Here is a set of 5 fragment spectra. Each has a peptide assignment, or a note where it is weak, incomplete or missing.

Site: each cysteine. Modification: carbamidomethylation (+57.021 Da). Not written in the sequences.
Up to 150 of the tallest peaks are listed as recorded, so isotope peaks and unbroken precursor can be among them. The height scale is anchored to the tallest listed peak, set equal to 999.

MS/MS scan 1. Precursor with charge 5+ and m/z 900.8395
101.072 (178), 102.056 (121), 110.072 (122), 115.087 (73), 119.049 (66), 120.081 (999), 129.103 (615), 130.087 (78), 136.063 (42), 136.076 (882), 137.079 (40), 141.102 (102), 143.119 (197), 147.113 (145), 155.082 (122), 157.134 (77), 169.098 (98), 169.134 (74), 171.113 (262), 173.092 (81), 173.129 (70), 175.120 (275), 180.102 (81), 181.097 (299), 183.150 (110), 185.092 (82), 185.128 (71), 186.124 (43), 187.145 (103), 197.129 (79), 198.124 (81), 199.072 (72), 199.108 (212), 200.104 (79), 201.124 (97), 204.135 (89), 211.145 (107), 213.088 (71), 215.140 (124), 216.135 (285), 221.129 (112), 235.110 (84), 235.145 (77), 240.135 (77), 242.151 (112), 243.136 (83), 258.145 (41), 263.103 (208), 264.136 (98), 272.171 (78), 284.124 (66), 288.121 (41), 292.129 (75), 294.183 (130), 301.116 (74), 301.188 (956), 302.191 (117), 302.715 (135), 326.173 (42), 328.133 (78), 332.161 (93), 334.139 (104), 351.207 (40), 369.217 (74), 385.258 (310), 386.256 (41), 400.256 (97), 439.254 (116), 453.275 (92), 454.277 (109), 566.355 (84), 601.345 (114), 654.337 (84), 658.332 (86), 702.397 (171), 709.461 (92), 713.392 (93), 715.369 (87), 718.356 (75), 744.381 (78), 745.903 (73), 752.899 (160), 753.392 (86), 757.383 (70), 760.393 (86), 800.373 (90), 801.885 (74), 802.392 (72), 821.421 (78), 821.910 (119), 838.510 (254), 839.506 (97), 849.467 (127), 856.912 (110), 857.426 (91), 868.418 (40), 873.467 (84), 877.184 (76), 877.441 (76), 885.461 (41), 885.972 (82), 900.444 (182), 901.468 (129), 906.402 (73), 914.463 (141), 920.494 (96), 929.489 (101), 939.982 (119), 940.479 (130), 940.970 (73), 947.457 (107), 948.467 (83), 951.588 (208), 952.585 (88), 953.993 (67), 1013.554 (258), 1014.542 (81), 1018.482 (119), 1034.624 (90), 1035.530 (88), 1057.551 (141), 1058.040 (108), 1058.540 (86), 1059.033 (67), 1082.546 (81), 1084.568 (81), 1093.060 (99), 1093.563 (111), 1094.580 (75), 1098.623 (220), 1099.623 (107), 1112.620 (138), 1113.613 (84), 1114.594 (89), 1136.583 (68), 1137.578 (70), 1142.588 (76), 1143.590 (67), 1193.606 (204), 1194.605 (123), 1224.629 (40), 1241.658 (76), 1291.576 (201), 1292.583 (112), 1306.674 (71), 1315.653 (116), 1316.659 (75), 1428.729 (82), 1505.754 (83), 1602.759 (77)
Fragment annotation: nothing assigned
Top hit: no confident match

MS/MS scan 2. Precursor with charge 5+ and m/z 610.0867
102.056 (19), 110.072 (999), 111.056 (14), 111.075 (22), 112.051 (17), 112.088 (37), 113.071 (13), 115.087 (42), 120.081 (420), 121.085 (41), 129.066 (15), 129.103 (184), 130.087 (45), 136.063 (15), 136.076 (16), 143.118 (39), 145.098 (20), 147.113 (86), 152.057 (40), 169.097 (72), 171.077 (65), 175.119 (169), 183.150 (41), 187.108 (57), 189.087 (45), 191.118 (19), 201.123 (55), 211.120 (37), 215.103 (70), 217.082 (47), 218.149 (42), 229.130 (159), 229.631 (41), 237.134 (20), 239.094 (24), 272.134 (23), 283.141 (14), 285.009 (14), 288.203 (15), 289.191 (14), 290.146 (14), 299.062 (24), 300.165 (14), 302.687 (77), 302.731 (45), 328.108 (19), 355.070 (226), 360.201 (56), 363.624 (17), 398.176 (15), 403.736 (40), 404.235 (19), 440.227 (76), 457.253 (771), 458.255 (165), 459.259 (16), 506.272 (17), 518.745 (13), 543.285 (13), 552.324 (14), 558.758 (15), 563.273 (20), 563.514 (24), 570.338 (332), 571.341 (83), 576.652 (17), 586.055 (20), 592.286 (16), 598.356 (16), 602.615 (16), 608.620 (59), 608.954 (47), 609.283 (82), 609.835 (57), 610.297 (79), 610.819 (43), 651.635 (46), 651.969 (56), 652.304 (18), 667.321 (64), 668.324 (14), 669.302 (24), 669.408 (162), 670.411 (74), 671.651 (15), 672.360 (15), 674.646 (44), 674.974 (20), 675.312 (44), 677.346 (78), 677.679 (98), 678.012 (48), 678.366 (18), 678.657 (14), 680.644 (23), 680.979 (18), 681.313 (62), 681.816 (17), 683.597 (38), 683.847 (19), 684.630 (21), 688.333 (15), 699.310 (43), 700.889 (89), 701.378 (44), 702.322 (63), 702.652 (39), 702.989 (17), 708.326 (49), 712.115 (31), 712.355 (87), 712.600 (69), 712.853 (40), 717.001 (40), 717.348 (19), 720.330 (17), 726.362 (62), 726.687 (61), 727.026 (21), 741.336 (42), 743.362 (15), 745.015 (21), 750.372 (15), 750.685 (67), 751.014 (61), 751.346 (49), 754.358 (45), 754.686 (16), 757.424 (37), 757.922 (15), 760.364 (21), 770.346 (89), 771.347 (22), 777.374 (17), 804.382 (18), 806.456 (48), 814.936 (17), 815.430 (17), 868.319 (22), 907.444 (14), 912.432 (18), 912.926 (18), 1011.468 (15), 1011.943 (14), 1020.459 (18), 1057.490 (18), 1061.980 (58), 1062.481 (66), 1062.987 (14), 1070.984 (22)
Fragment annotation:
m/z 175.119: y1
m/z 360.201: y3
m/z 457.253: y4
m/z 229.130: y4++
m/z 570.338: y5
m/z 669.408: y6
m/z 806.456: y7
m/z 403.736: y7++
m/z 688.333: y12++
m/z 677.346: y19+++
m/z 726.362: y20+++
m/z 217.082: b2
m/z 328.108: b5++
m/z 363.624: b6++
m/z 868.319: b8
m/z 272.134: y2-NH3
m/z 440.227: y4-NH3
m/z 699.310: b7-H3PO4
m/z 770.346: b8-H3PO4
m/z 912.432: b18-H3PO4++
m/z 1020.459: b20-H3PO4++
m/z 1070.984: b21-H3PO4++
m/z 189.087: a2
m/z 169.097: internal PA
m/z 237.134: internal HV
m/z 283.141: internal PAN
m/z 290.146: internal AAF
m/z 102.056: imm. E
m/z 110.072: imm. H
m/z 112.088: imm. R-NH3
m/z 120.081: imm. F
m/z 111.075: imm. H M+1
m/z 121.085: imm. F M+1
m/z 229.631: y4++ M+1
m/z 404.235: y7++ M+1
m/z 458.255: y4 M+1
m/z 459.259: y4 M+2
m/z 571.341: y5 M+1
m/z 670.411: y6 M+1
m/z 677.679: y19+++ M+1
m/z 678.012: y19+++ M+2
m/z 726.687: y20+++ M+1
m/z 727.026: y20+++ M+2
m/z 771.347: b8-H3PO4 M+1
m/z 912.926: b18-H3PO4++ M+1
Top hit: TDS[+79.9663]DRAAAFGIGRPSSHDESTHVLPANR with an M+2 precursor (0.90); else T[+79.9663]DSDRAAAFGIGRPSSHDESTHVLPANR with an M+2 precursor (0.05)
The doubt is over which residue is modified.
Theoretical neutral mass: 3043.3897 Da | Bonds covered: 12 of 27

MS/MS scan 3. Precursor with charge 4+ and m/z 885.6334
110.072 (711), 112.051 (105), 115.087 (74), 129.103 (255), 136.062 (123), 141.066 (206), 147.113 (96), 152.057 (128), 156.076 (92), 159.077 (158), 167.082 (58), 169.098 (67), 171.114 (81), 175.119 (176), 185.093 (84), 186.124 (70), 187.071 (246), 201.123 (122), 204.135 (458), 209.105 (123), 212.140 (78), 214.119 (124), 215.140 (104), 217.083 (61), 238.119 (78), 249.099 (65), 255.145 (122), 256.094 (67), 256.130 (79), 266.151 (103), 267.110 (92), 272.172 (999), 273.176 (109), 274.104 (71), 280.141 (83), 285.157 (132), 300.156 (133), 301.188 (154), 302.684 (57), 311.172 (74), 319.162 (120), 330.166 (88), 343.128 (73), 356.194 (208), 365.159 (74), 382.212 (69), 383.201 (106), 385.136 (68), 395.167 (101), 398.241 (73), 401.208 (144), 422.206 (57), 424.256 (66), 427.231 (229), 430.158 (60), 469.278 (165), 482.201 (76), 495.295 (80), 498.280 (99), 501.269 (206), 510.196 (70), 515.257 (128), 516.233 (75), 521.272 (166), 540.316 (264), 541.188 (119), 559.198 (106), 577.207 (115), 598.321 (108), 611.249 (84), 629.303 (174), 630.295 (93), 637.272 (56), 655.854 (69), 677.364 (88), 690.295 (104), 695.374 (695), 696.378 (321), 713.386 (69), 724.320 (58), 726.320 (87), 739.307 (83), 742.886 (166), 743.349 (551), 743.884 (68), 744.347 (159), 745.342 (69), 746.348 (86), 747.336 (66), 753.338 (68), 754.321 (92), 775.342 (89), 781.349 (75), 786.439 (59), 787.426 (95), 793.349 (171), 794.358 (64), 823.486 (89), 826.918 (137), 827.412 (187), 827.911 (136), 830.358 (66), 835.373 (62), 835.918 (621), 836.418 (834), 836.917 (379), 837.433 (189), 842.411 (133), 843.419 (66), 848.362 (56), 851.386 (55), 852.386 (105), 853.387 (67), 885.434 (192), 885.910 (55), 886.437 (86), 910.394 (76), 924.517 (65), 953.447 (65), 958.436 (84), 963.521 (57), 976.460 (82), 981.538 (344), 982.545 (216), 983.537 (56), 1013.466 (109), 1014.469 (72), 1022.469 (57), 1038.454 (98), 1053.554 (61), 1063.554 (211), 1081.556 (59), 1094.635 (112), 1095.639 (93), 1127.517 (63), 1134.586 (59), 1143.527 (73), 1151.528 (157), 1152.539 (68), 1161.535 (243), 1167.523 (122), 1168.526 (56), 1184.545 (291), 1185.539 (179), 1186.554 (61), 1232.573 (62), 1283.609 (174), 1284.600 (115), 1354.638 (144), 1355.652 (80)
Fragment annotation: nothing assigned
Top hit: no reliable match

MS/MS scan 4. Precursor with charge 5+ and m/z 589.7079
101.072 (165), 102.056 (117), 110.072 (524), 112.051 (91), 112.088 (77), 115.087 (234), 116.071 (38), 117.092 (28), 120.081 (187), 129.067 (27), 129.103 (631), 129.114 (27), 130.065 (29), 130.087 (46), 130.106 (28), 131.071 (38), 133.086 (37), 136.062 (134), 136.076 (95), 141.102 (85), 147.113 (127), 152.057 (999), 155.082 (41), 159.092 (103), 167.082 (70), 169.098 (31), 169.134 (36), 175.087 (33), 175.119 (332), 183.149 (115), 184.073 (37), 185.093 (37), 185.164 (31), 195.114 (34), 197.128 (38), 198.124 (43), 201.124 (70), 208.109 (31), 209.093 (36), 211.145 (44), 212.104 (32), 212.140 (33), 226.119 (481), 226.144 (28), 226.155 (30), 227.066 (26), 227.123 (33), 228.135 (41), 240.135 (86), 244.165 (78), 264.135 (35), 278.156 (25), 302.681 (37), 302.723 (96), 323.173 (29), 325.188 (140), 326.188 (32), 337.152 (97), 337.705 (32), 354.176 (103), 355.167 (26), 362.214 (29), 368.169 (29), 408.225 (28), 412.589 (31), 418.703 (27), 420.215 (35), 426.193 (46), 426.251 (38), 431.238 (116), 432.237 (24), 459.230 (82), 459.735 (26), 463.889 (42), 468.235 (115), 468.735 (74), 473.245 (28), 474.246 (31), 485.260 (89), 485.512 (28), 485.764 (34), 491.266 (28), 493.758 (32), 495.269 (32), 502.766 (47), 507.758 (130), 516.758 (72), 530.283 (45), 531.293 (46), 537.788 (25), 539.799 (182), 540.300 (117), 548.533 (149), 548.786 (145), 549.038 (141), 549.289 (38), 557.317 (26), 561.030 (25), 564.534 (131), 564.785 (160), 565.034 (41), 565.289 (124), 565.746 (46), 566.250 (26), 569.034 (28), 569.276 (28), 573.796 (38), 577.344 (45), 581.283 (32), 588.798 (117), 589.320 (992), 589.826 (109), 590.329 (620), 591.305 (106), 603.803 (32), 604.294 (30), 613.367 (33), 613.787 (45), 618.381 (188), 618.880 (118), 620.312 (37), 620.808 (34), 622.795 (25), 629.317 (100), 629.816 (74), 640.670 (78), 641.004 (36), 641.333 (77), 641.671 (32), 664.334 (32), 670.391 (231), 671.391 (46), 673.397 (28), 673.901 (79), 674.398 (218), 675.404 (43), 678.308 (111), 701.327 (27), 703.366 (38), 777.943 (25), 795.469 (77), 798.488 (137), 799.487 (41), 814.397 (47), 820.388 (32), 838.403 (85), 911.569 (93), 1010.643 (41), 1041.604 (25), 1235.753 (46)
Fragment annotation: nothing assigned
Top hit: no reliable match

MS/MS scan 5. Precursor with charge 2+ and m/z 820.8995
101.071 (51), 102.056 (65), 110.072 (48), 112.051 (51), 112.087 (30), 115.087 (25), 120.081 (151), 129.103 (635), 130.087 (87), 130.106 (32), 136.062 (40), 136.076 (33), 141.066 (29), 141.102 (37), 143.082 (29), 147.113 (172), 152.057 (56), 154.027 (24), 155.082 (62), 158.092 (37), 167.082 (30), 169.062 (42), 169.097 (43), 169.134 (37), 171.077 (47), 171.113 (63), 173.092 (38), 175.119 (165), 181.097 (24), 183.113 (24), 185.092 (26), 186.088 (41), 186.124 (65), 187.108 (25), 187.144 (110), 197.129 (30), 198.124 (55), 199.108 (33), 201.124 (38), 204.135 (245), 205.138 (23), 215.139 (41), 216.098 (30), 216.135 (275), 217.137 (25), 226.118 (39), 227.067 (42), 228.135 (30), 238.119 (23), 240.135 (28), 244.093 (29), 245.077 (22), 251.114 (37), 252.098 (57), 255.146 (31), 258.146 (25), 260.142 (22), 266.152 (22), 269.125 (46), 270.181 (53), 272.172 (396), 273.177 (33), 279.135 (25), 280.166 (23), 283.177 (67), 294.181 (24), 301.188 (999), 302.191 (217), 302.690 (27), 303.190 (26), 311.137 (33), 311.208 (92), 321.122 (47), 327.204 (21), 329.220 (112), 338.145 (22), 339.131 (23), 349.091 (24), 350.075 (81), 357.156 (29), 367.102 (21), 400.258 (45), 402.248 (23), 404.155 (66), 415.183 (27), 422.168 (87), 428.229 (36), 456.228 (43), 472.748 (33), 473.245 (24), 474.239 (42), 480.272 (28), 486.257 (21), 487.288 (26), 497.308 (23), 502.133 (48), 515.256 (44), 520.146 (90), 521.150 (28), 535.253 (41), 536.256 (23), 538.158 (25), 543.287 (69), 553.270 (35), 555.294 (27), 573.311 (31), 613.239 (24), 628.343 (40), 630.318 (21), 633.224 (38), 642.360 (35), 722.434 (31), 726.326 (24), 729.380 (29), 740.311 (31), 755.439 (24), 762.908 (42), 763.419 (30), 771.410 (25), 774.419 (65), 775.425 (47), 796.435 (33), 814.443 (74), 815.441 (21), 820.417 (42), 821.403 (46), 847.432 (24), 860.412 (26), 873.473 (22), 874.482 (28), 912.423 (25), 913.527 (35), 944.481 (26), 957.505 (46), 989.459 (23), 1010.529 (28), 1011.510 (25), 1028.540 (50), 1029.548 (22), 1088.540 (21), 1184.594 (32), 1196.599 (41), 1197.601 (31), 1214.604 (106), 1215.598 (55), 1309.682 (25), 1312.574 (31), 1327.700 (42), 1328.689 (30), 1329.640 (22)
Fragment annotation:
m/z 175.119: y1
m/z 272.172: y2
m/z 613.239: y5
m/z 726.326: y6
m/z 912.423: y8
m/z 1312.574: y12
m/z 216.135: b2
m/z 329.220: b3
m/z 729.380: b7
m/z 158.092: y1-NH3
m/z 255.146: y2-NH3
m/z 428.229: y4-H3PO4
m/z 515.256: y5-H3PO4
m/z 628.343: y6-H3PO4
m/z 814.443: y8-H3PO4
m/z 1214.604: y12-H3PO4
m/z 1327.700: y13-H3PO4
m/z 198.124: b2-H2O
m/z 199.108: b2-NH3
m/z 311.208: b3-H2O
m/z 415.183: internal IGED
m/z 102.056: imm. E
m/z 112.087: imm. R-NH3
m/z 217.137: b2 M+1
m/z 273.177: y2 M+1
m/z 815.441: y8-H3PO4 M+1
m/z 1215.598: y12-H3PO4 M+1
m/z 1328.689: y13-H3PO4 M+1
Top hit: SKIGEDVSVISSS[+79.9663]PR (0.75); else SKIGEDVSVISS[+79.9663]SPR (0.10); else SKIGEDVSVIS[+79.9663]SSPR (0.05)
The doubt is over which residue is modified.

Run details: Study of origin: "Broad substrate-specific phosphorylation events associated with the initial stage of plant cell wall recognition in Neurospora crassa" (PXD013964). Species sampled: Neurospora crassa. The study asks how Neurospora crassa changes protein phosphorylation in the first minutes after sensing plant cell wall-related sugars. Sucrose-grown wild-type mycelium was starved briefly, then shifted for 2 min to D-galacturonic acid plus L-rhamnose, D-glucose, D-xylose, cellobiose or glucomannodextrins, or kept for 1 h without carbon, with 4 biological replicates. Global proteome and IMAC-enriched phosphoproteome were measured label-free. Source instrument: Q Exactive.